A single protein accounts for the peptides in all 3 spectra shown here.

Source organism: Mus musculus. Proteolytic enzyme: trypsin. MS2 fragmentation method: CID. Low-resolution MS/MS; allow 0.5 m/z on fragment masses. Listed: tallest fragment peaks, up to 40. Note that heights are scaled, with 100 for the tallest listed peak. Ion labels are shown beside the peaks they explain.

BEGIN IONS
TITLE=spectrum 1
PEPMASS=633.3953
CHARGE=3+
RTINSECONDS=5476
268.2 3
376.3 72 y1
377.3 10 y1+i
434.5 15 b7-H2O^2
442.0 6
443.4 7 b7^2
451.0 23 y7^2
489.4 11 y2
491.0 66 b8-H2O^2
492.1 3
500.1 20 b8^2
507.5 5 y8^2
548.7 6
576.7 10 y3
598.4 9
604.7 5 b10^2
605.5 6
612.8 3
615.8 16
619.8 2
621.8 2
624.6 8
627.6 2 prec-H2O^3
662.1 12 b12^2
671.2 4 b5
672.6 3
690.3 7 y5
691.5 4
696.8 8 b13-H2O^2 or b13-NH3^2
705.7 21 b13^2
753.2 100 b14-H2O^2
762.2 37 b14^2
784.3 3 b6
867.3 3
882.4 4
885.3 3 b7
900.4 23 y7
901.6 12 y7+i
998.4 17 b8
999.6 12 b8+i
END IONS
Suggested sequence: [+229.1629]-DGVAVITLPLGGSIK[+229.1629] (confident)

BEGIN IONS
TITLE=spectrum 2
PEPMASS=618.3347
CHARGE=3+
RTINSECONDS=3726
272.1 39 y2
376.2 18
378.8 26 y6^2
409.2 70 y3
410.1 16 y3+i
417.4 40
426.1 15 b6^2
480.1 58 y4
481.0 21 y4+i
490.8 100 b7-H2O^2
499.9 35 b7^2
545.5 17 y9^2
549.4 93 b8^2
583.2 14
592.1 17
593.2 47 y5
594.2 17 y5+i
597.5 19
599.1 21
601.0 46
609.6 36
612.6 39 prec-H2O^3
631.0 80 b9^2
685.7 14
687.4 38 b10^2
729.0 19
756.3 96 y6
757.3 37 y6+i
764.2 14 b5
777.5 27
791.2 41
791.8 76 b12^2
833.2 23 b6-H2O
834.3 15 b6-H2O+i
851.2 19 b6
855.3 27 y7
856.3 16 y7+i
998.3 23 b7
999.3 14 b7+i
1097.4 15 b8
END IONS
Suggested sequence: [+229.1629]-ASTQFSFVYLAHPR (confident)

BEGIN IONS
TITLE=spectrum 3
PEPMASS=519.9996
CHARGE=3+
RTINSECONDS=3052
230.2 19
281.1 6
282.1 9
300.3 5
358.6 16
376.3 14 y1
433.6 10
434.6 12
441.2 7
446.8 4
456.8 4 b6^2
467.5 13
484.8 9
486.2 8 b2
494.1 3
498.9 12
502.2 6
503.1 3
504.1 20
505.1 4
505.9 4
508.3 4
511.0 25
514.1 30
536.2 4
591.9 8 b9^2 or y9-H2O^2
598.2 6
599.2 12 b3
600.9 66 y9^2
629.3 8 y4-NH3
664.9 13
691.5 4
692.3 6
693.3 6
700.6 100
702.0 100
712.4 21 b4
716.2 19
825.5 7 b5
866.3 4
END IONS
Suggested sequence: [+229.1629]-QQLLISGGRK[+229.1629] (confident)

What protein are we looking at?
DmX-like protein 2 (Dmxl2, Q8BPN8).